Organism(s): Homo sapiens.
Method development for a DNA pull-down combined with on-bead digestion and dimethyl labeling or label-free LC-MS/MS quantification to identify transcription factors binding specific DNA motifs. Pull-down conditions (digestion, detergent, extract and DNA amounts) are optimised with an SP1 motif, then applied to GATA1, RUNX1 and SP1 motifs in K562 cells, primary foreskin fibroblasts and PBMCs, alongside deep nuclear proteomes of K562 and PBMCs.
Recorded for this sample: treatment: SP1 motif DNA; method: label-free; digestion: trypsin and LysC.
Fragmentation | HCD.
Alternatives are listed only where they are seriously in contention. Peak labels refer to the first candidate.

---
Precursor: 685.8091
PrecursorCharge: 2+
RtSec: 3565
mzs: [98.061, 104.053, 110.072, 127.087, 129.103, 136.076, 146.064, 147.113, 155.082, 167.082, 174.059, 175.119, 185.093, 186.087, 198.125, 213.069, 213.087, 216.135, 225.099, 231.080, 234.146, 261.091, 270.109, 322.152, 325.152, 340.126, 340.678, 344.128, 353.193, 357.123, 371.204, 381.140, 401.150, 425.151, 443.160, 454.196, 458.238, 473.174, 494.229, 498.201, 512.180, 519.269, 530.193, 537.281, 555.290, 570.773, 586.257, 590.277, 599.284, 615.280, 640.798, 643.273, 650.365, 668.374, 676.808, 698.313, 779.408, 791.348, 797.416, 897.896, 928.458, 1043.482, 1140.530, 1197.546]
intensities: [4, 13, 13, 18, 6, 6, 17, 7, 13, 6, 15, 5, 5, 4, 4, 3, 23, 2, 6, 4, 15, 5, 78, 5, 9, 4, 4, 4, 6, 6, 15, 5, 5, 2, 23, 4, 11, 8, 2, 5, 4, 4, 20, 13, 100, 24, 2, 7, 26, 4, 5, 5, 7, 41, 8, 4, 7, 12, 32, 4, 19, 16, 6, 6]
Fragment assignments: 147.11 [y1]; 234.15 [y2]; 371.20 [y3]; 458.24 [y4]; 555.29 [y5]; 668.37 [y6]; 797.42 [y7]; 928.46 [y8]; 1043.48 [y9]; 1140.53 [y10]; 570.77 [y10++]; 599.28 [y11++]; 174.06 [b1]; 231.08 [b2]; 443.16 [b4]; 129.10 [y1-H2O]; 216.14 [y2-H2O]; 353.19 [y3-H2O]; 537.28 [y5-H2O]; 650.37 [y6-H2O]; 779.41 [y7-H2O]; 590.28 [y11-H2O++]; 213.07 [b2-H2O]; 425.15 [b4-H2O]; 146.06 [a1]; 676.81 [precursor-H2O++]; 127.09 [internal GP-CO]; 155.08 [internal GP]; 167.08 [internal PS-H2O]; 185.09 [internal PS]; 213.09 [internal PD]; 225.10 [internal SH]; 261.09 [internal ME]; 270.11 [internal GPD]; 322.15 [internal PSH]; 344.13 [internal PDM]; 401.15 [internal GPDM]; 473.17 [internal PDME]; 586.26 [internal PDMEL]; 104.05 [imm(M)]; 110.07 [imm(H)]
Proposed sequence: [Acetyl]-MGPDMELPSHSK (prob. 99%)
Modified residues: acetylation on the N-terminus
Chemical formula: C57H91N15O20S2
Monoisotopic mass: 1369.6006 Da
Matched intensity: 83%
From protein: Hypermethylated in cancer 2 protein (HIC2, Q96JB3)
Protein's organism: Homo sapiens